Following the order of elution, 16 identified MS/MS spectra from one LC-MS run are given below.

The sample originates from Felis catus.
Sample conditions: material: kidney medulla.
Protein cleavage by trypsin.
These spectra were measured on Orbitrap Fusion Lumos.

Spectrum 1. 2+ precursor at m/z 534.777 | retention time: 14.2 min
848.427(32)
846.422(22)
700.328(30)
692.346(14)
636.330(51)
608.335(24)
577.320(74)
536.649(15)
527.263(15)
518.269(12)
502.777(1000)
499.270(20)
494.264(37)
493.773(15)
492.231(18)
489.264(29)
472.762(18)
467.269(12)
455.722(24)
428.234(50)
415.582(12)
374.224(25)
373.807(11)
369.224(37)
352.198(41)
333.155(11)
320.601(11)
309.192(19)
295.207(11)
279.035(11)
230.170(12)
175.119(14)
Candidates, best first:
  (tmt)-M(ox)DAHPPR, 0.90
Theoretical neutral mass: 1067.5385 Da | Neutral mass: 1067.539 Da | Order not shown by the fragments: A3-H4
Ions assigned: 175.119 (y1), 230.170 (tag ion), 352.198 (y3-NH3), 369.224 (y3), 428.234 (b2-CH4SO), 492.231 (b2), 499.270 (b3-CH4SO), 502.777 (precursor-CH4SO++), 577.320 (y5), 636.330 (b4-CH4SO), 692.346 (y6), 700.328 (b4)

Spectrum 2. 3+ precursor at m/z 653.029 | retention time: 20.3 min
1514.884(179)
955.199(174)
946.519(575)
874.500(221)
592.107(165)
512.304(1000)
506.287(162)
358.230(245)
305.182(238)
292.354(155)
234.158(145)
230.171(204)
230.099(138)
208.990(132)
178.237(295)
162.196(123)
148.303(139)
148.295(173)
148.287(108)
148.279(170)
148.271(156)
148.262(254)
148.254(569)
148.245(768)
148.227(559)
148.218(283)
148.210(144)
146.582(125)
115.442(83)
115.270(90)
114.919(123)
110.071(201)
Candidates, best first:
  (tmt)-GAPGPPPAHGAALQPHPR, 0.90
Theoretical neutral mass: 1956.0645 Da | Source protein: LIM zinc-binding domain-containing protein (TRIP6, A0ABI7W8S2) | Neutral mass: 1956.065 Da | Order not shown by the fragments: G1-A2, P3-G4, P5-A8, G10-Q14, P15-R18
Ions assigned: 110.071 (imm H), 230.171 (tag ion), 358.230 (b2), 506.287 (y4), 512.304 (b4), 874.500 (b8), 946.519 (y9)

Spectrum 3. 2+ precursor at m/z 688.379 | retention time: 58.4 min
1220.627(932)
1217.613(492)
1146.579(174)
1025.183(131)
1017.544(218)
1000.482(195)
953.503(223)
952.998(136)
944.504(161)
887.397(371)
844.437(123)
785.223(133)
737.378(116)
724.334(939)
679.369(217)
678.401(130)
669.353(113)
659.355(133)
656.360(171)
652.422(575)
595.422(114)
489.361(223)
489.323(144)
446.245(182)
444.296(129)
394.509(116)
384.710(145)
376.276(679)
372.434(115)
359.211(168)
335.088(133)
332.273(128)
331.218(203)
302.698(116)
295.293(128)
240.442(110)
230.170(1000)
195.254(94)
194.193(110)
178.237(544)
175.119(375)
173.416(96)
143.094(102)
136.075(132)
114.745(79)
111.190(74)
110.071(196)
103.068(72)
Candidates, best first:
  (tmt)-ESYDYLK(tmt), 0.99
Theoretical neutral mass: 1374.7437 Da | Source protein: Vacuolar protein sorting-associated protein 29 (VPS29, A0ABI8AEP5) | Neutral mass: 1374.743 Da | Order not shown by the fragments: Y3-D4
Ions assigned: 136.075 (imm Y), 230.170 (tag ion), 331.218 (a1), 359.211 (b1), 376.276 (y1), 446.245 (b2), 489.361 (y2), 652.422 (y3), 679.369 (precursor-H2O++), 724.334 (b4), 887.397 (b5), 1000.482 (b6), 1017.544 (y6)

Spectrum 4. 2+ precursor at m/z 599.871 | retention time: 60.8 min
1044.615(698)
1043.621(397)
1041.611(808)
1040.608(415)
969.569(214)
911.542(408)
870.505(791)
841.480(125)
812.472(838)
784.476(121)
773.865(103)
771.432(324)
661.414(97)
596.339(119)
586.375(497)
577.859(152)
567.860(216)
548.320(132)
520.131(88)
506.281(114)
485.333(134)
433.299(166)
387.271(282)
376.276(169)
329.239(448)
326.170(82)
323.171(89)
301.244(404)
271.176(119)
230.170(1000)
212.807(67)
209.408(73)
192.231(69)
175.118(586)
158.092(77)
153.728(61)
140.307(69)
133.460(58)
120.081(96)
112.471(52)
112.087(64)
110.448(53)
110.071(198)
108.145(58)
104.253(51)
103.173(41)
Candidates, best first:
  (tmt)-VVGTPEVLR, 0.99
Theoretical neutral mass: 1197.7284 Da | Source protein: EH domain containing 2 (EHD2, A0ABI8ACV1) | Neutral mass: 1197.727 Da | Order not shown by the fragments: P5-E6
Ions assigned: 112.087 (imm R-NH3), 158.092 (y1-NH3), 175.118 (y1), 230.170 (tag ion), 271.176 (y2-NH3), 301.244 (a1), 326.170 (int PEV), 329.239 (b1), 387.271 (y3), 485.333 (b3), 586.375 (b4), 596.339 (y5-NH3), 771.432 (y7), 784.476 (a6), 812.472 (b6), 870.505 (y8), 911.542 (b7)

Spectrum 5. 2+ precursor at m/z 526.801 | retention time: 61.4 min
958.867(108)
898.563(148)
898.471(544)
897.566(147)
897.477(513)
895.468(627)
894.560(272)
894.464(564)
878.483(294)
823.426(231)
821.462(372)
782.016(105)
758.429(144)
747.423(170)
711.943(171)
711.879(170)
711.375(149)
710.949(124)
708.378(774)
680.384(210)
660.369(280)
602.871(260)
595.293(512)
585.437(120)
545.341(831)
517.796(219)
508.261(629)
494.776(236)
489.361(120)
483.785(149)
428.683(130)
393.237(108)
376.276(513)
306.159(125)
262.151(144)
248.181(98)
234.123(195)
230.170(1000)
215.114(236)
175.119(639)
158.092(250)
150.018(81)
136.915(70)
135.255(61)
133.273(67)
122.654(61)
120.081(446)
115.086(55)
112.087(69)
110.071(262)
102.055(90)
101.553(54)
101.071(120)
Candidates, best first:
  (tmt)-YDSLLGR, 0.99
Theoretical neutral mass: 1051.5865 Da | Source protein: Protein phosphatase 1 regulatory subunit (PPP1R12A, A0ABI7X3W1) | Neutral mass: 1051.587 Da | Order not shown by the fragments: none
Ions assigned: 112.087 (imm R-NH3), 158.092 (y1-NH3), 175.119 (y1), 215.114 (y2-NH3), 230.170 (tag ion), 393.237 (b1), 508.261 (b2), 517.796 (precursor-H2O++), 545.341 (y5), 595.293 (b3), 660.369 (y6), 680.384 (a4), 708.378 (b4), 821.462 (b5), 878.483 (b6)

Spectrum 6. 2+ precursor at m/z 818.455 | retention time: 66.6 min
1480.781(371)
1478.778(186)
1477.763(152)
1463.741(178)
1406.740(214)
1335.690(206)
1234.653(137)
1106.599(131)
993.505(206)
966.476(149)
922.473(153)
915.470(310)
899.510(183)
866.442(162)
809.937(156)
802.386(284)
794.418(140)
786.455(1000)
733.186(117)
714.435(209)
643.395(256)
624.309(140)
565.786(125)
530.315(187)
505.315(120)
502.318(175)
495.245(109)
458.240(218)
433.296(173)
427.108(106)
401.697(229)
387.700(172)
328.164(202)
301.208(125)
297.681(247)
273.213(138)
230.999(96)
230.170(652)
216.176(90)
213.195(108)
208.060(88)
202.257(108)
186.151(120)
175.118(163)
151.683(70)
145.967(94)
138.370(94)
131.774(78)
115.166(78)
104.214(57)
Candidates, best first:
  (tmt)-ATQLAQGLGYTGAR, 0.99
Theoretical neutral mass: 1634.8943 Da | Source protein: Rhodanese domain-containing protein (TSTD1, A0ABI7YFH6) | Neutral mass: 1634.895 Da | Order not shown by the fragments: G9-A13
Ions assigned: 175.118 (y1), 230.170 (tag ion), 273.213 (a1), 301.208 (b1), 502.318 (a3), 530.315 (b3), 624.309 (y6), 643.395 (b4), 714.435 (b5), 794.418 (y8), 809.937 (precursor-NH3++), 899.510 (b7), 922.473 (y9), 993.505 (y10), 1106.599 (y11), 1234.653 (y12), 1335.690 (y13)

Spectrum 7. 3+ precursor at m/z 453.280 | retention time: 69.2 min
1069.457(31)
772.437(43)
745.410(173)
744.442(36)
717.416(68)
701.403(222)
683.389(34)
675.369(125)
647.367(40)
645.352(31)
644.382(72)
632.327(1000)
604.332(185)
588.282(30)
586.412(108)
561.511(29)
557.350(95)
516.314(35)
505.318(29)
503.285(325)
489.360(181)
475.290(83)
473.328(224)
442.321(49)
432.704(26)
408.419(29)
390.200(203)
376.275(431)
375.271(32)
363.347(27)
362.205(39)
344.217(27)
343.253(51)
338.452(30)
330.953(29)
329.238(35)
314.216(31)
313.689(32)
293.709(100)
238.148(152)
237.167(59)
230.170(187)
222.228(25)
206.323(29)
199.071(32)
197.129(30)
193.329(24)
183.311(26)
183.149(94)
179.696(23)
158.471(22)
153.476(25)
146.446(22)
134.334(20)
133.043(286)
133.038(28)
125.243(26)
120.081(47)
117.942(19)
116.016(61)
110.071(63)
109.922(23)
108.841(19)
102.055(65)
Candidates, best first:
  (tmt)-LC(cam)TAPLPK(tmt), 0.99
Theoretical neutral mass: 1356.8205 Da | Source protein: Complement factor properdin (CFP, A0ABI7W0Q3) | Neutral mass: 1356.818 Da | Order not shown by the fragments: none
Ions assigned: 133.043 (imm C(cam)), 230.170 (tag ion), 237.167 (y2++), 293.709 (y3++), 343.253 (b1), 376.275 (y1), 473.328 (y2), 475.290 (a2), 503.285 (b2), 586.412 (y3), 604.332 (b3), 675.369 (b4)

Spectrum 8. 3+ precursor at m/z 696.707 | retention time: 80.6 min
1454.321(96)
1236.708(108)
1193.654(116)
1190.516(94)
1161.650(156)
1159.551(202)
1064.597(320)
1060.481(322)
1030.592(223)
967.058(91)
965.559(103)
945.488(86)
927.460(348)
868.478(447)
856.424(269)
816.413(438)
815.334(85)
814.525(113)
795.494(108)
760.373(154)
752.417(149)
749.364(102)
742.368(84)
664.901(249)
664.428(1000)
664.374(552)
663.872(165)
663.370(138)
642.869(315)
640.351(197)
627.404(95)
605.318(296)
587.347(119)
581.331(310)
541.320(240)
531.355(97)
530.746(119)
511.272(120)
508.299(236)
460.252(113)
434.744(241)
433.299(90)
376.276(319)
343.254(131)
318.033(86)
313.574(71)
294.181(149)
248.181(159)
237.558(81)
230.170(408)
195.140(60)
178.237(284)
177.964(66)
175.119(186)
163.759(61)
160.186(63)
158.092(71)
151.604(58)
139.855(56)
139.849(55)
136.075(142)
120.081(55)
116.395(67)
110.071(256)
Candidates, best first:
  (tmt)-SPPESEAPPVPFLHAQR, 0.90
Theoretical neutral mass: 2087.1003 Da | Source protein: Phosphatidylinositol glycan anchor biosynthesis class T (PIGT, A0ABI8A5R6) | Neutral mass: 2087.099 Da | Order not shown by the fragments: S1-E4, S5-E6, P9-V10, P11-L13, H14-Q16
Ions assigned: 110.071 (imm H), 120.081 (imm F), 158.092 (y1-NH3), 175.119 (y1), 230.170 (tag ion), 294.181 (int PPV), 434.744 (y7++), 511.272 (y4), 581.331 (y10++), 640.351 (b4), 856.424 (b6), 868.478 (y7), 927.460 (b7), 1064.597 (y9), 1161.650 (y10)
Another precursor seems to contribute: (tmt)-IM(ox)DPNIVGNEHYDVAR (3+), giving 460.252 (y4), 605.318 (b3), 760.373 (y6), 816.413 (b5), 1060.481 (y9), 1159.551 (y10)

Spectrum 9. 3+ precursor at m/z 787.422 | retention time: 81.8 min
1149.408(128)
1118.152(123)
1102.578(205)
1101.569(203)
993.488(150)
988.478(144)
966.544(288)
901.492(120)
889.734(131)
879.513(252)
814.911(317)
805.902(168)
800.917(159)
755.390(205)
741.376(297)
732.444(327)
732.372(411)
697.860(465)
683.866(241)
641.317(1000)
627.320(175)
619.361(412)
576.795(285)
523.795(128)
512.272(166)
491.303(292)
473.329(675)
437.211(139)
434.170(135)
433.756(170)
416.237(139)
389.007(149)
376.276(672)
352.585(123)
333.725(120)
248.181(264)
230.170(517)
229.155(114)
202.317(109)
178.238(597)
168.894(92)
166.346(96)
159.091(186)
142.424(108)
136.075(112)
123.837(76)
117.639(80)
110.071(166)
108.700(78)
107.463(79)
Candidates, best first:
  (tmt)-LREEHEEELSFLQDK(tmt), 0.99
Theoretical neutral mass: 2359.2425 Da | Source protein: Periplakin (PPL, A0ABI7WEE3) | Neutral mass: 2359.244 Da | Order not shown by the fragments: L1-E6
Ions assigned: 110.071 (imm H), 230.170 (tag ion), 376.276 (y1), 491.303 (y2), 512.272 (b6++), 576.795 (b7++), 619.361 (y3), 641.317 (b8++), 697.860 (b9++), 732.372 (b10-H2O++), 732.444 (y4), 741.376 (b10++), 805.902 (b11-H2O++), 814.911 (b11++), 879.513 (y5), 966.544 (y6)

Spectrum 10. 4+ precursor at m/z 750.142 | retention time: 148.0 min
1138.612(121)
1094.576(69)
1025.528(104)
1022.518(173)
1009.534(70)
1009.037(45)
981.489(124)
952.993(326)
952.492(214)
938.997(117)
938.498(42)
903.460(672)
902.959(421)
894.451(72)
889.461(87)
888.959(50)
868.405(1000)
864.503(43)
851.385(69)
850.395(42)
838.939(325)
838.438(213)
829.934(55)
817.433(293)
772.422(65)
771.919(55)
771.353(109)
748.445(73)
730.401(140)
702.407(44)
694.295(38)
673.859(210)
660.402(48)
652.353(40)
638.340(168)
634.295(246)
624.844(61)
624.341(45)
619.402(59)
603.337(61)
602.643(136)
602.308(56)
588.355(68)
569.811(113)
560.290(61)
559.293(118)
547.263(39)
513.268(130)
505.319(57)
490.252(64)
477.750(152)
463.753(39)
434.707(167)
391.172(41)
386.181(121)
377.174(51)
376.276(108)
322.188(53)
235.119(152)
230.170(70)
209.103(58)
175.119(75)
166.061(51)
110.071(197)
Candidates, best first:
  (tmt)-MEIVDHALHALTDEVIIPHSGWER, 0.99
Theoretical neutral mass: 2996.5381 Da | Source protein: Catenin delta 1 (CTNND1, A0ABI8A0H2) | Neutral mass: 2996.539 Da | Order not shown by the fragments: M1-E2, T12-D13, G21-E23
Ions assigned: 110.071 (imm H), 175.119 (y1), 209.103 (int HA), 230.170 (tag ion), 235.119 (int PH), 322.188 (int HAL), 377.174 (y6-H2O++), 386.181 (y6++), 434.707 (y7++), 477.750 (b6++), 490.252 (b2), 513.268 (b7++), 547.263 (y4), 559.293 (b13+++), 569.811 (b8++), 602.308 (b14+++), 603.337 (b3), 634.295 (y5), 638.340 (b9++), 673.859 (b10++), 694.295 (int PHSGWE), 702.407 (b4), 730.401 (b11++), 771.353 (y6), 771.919 (b12-H2O++), 772.422 (b12-H2O++ iso1), 817.433 (b5), 838.438 (b13++), 838.939 (b13++ iso1), 850.395 (y7-H2O), 851.385 (y7-NH3), 868.405 (y7), 902.959 (b14++), 903.460 (b14++ iso1), 952.492 (b15++), 952.993 (b15++ iso1), 981.489 (y8), 1009.037 (b16++), 1009.534 (b16++ iso1), 1025.528 (b7), 1094.576 (y9), 1138.612 (b8)

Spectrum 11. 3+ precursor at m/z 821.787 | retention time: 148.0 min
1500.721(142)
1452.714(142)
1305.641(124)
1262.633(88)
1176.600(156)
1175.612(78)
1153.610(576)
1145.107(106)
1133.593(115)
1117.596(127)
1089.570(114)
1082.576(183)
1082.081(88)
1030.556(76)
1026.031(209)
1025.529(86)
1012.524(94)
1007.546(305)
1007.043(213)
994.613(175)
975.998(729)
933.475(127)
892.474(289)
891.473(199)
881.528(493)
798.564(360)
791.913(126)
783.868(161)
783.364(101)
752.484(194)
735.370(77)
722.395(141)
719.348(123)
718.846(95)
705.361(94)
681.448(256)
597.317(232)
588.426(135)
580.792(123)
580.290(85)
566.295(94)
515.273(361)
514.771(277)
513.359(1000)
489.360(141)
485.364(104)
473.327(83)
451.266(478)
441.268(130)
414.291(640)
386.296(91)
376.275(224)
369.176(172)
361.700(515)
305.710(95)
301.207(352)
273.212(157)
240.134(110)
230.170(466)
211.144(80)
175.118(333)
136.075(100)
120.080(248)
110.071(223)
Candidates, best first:
  (tmt)-ALVPAAELFESGVIDRDLYR, 0.99
Theoretical neutral mass: 2462.3372 Da | Source protein: Plectin (PYGM, A0ABI7VTX6) | Neutral mass: 2462.339 Da | Order not shown by the fragments: P4-A5, F9-E10, S11-D15, L18-Y19
Ions assigned: 120.080 (imm F), 136.075 (imm Y), 175.118 (y1), 230.170 (tag ion), 240.134 (int PAA), 273.212 (a1), 301.207 (b1), 361.700 (y5++), 369.176 (int PAAE), 386.296 (a2), 414.291 (b2), 451.266 (y3), 485.364 (a3), 513.359 (b3), 566.295 (y4), 597.317 (y10++), 681.448 (b5), 705.361 (y5-NH3), 722.395 (y5), 735.370 (y12++), 752.484 (b6), 791.913 (y13++), 881.528 (b7), 933.475 (y7-NH3), 975.998 (y17++), 994.613 (b8), 1007.043 (b17++), 1007.546 (b17++ iso1), 1025.529 (y18++), 1026.031 (y18++ iso1), 1082.081 (y19++), 1082.576 (y19++ iso1), 1089.570 (y9-NH3), 1145.107 (b19++), 1175.612 (y10-H2O), 1176.600 (y10-NH3), 1305.641 (y11-NH3), 1452.714 (y12-NH3)

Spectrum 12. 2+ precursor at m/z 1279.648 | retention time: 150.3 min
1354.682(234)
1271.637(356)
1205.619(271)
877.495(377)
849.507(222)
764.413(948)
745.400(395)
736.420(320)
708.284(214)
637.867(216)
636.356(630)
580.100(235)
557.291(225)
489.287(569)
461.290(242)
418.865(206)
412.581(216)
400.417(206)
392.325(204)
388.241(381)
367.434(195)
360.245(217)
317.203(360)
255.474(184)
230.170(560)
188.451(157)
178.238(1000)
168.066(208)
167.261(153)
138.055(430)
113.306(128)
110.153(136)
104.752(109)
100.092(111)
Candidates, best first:
  (tmt)-SATFQIQSFDIVC(cam)SPVWTSR, 0.90
Theoretical neutral mass: 2557.2838 Da | Source protein: Collagen type XII alpha 1 chain (COL12A1, A0ABI7XGY5) | Neutral mass: 2557.281 Da | Order not shown by the fragments: Q7-D10, I11-S14, P15-R20
Ions assigned: 230.170 (tag ion), 317.203 (b1), 360.245 (a2), 388.241 (b2), 461.290 (a3), 489.287 (b3), 636.356 (b4), 736.420 (a5), 745.400 (y6), 764.413 (b5), 849.507 (a6), 877.495 (b6), 1354.682 (b10)

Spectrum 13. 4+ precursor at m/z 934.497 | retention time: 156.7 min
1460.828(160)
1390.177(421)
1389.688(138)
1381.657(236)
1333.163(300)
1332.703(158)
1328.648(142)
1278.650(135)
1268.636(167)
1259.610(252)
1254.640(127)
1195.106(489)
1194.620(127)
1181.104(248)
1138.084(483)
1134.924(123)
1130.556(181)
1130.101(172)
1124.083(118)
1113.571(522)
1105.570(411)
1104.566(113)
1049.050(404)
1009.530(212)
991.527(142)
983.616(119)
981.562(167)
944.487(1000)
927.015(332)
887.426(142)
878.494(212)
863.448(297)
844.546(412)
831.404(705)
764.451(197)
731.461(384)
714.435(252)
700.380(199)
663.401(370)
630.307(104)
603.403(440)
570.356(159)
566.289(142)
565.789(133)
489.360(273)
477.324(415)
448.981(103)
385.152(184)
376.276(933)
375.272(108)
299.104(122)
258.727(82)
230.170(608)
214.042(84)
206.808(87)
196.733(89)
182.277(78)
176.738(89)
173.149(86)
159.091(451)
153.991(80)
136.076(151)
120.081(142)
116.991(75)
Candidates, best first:
  (tmt)-NAATEDLWESLENASGK(tmt)PIAAVMNTWTK(tmt), 0.90
Theoretical neutral mass: 3733.9594 Da | Source protein: Aminopeptidase (NPEPPS, A0ABI7XWW4) | Neutral mass: 3733.959 Da | Order not shown by the fragments: N1-D6, S10-A14, S15-K17, P18-V22
Ions assigned: 159.091 (imm W), 230.170 (tag ion), 376.276 (y1), 477.324 (y2), 663.401 (y3), 764.451 (y4), 831.404 (b6), 878.494 (y5), 944.487 (b7), 981.562 (y14++), 991.527 (y6-H2O), 1009.530 (y6), 1130.556 (b8), 1138.084 (b17++), 1259.610 (b9)
Another precursor seems to contribute: (tmt)-LNNEYLELNYK(tmt)EDEYFENIIQNLK(tmt) (4+), giving 489.360 (y2), 603.403 (y3), 700.380 (b4), 731.461 (y4), 844.546 (y5), 863.448 (b5), 1105.570 (b7), 1332.703 (b9)

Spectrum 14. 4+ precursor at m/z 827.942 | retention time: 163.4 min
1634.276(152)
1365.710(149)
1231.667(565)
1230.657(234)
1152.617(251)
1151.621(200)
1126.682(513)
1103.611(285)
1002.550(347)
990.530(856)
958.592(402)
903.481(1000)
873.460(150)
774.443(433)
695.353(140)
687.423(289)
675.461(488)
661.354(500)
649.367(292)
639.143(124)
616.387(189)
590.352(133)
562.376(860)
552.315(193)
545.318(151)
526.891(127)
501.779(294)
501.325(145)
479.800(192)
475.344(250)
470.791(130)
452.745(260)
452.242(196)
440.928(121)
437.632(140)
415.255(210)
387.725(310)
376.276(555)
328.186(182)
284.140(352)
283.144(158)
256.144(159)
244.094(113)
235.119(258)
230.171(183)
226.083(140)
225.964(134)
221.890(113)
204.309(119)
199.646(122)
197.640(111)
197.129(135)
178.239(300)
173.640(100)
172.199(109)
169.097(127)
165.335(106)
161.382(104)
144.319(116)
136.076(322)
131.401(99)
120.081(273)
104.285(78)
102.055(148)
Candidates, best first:
  (tmt)-IVSSASTDLQDYTYYFVPAPWLSVK(tmt), 0.99
Theoretical neutral mass: 3307.7422 Da | Source protein: AP-2 complex subunit alpha (AP2A1, A0ABI7ZEH1) | Neutral mass: 3307.739 Da | Order not shown by the fragments: I1-S4, S6-D8, D11-V17, P18-A19, P20-W21
Ions assigned: 120.081 (imm F), 136.076 (imm Y), 169.097 (int PA), 197.129 (int VP), 230.171 (tag ion), 244.094 (int QD), 256.144 (int PW-CO), 284.140 (int PW), 376.276 (y1), 470.791 (y6-H2O++), 475.344 (y2), 479.800 (y6++), 562.376 (y3), 616.387 (b4), 675.461 (y4), 687.423 (b5), 958.592 (y6), 990.530 (b8), 1103.611 (b9), 1126.682 (y8), 1231.667 (b10)

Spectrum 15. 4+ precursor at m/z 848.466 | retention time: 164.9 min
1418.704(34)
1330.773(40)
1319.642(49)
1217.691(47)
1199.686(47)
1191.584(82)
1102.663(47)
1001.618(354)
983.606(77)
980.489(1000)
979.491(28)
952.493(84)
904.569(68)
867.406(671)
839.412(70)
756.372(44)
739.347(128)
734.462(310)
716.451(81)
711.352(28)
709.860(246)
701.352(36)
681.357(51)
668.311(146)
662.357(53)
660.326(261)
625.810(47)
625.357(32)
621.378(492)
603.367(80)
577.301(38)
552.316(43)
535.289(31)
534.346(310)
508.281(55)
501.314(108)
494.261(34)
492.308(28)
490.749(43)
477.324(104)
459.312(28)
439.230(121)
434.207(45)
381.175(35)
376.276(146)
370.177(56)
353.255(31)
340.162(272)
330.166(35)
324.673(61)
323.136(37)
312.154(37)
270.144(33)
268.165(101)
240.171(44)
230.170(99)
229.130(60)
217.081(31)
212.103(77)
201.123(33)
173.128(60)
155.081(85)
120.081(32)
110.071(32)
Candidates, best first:
  (tmt)-FMC(cam)AQLPNQVLESISIIDTPGILSGTK(tmt), 0.99
Theoretical neutral mass: 3389.8344 Da | Source protein: EH domain containing 2 (EHD2, A0ABI8ACV1) | Neutral mass: 3389.835 Da | Order not shown by the fragments: F1-M2, P7-N8, L11-I16, G21-I22
Ions assigned: 120.081 (imm F), 155.081 (int PG), 173.128 (int SI-CO), 201.123 (int SI), 212.103 (int PN), 217.081 (int ES), 230.170 (tag ion), 268.165 (int PGI), 312.154 (int LES-H2O), 330.166 (int LES), 340.162 (int PNQ), 376.276 (y1), 439.230 (int PNQV), 459.312 (y2-H2O), 477.324 (y2), 492.308 (y8-H2O++), 501.314 (y8++), 508.281 (b2), 534.346 (y3), 552.316 (int PNQVL), 603.367 (y4-H2O), 621.378 (y4), 668.311 (b3), 681.357 (int PNQVLE), 711.352 (a4), 716.451 (y5-H2O), 734.462 (y5), 739.347 (b4), 839.412 (a5), 867.406 (b5), 904.569 (y7), 952.493 (a6), 980.489 (b6), 983.606 (y8-H2O), 1001.618 (y8), 1102.663 (y9), 1191.584 (b8), 1199.686 (y10-H2O), 1217.691 (y10), 1319.642 (b9), 1330.773 (y11), 1418.704 (b10)

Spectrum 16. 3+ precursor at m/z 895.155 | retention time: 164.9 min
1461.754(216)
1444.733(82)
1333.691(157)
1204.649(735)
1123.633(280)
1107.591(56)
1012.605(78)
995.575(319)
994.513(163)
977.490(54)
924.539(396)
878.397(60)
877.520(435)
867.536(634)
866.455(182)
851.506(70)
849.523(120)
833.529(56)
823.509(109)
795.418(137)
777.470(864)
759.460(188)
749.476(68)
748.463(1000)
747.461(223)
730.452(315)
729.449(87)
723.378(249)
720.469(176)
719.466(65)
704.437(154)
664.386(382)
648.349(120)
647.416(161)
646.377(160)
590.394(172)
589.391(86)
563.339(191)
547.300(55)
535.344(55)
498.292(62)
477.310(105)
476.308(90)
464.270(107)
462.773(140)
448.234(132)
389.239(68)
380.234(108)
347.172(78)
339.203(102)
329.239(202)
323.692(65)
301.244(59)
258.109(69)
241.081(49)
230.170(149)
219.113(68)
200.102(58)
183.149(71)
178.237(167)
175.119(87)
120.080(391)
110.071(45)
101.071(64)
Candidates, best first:
  (tmt)-SFVTLFAQVQEPLQAFTVC(cam)LR, 0.99
Theoretical neutral mass: 2682.4406 Da | Source protein: Pentraxin family member (CRP, A0ABI7XJI2) | Neutral mass: 2682.443 Da | Order not shown by the fragments: S1-F2, C19-L20
Ions assigned: 101.071 (imm Q), 120.080 (imm F), 175.119 (y1), 200.102 (int AQ), 219.113 (int FA), 230.170 (tag ion), 258.109 (int QE), 339.203 (int PLQ), 347.172 (int FAQ), 448.234 (y3), 464.270 (b2), 535.344 (a3), 547.300 (y4), 563.339 (b3), 646.377 (b4-H2O), 648.349 (y5), 664.386 (b4), 749.476 (a5), 759.460 (b5-H2O), 777.470 (b5), 795.418 (y6), 866.455 (y7), 924.539 (b6), 977.490 (y8-NH3), 994.513 (y8), 995.575 (b7), 1107.591 (y9), 1123.633 (b8), 1204.649 (y10), 1333.691 (y11), 1444.733 (y12-NH3), 1461.754 (y12)